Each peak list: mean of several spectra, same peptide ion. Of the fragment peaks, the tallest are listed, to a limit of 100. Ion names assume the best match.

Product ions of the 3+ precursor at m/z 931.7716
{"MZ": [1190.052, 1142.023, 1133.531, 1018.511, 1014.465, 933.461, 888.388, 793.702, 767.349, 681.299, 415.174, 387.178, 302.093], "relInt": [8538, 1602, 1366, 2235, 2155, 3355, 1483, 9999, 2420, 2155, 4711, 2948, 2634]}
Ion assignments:
ion	m/z
y9	1018.511
y10 +D	1133.531
y23^2+	1190.052
b3 +EDG	302.093
b4 +L	415.174
b8	767.349
b18^2+	888.388
a4	387.178
First choice: EDGLPPSAPPHAAADAYDPNYVPDSVK
ID confidence: 60%
Other candidates: none of these [40%]

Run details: Derived from Zea mays. The experiment used CID for fragmentation.